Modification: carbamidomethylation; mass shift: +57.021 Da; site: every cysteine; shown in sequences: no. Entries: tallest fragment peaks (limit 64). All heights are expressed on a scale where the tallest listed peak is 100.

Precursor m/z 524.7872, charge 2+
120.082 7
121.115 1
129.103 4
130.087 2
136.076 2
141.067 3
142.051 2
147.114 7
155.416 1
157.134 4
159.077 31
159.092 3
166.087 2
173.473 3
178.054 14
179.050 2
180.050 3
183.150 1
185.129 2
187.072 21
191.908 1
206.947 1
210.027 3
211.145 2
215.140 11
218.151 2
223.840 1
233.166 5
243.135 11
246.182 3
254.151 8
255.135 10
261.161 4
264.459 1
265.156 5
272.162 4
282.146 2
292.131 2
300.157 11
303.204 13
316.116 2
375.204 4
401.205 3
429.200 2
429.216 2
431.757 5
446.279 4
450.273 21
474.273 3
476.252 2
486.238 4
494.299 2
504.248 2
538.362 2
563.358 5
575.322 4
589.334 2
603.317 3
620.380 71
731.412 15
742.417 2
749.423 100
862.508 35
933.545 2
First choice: N(deam)AIEGIFGVK
Reliability: 0.99
Alternative assignments: none found
PTMs: deamidation on N1 | Elemental formula: C48H77N11O15 | Calculated mass: 1047.5601 Da | Mass error: -0.2 ppm | Bonds covered: 9 of 9 | From protein: Large ribosomal subunit protein uL23 (rplW, Q1Q136) | Organism: Kuenenia stuttgartiensis | Precursor neutral mass: 1047.560 Da
Peak annotations:
ion	m/z
F immonium	120.082
y1-H2O	129.103
y1-NH3	130.087
y1	147.114
internal AI-CO	157.134
a2	159.077
internal AI	185.129
b2	187.072
internal IE-CO	215.140
internal IF-CO	233.166
internal IE	243.135
y2	246.182
internal IF	261.161
a3	272.162
b3-H2O	282.146
b3	300.157
y3	303.204
internal GIFG	375.204
a4	401.205
b4	429.200
y8++	431.757
y4	450.273
y5	563.358
y6	620.380
y7-H2O	731.412
y7	749.423
y8	862.508
y9	933.545

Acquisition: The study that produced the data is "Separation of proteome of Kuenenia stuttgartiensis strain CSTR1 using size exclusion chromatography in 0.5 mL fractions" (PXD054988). The material is from Candidatus Kuenenia stuttgartensis. Sample conditions: run type: fraction series; strain: CSTR1; material: cell extract; extract: size exclusion fraction F3 (0.5 mL); fraction: F3. Enzyme: trypsin. Peptides were fragmented with HCD and the spectra were recorded on Orbitrap Fusion.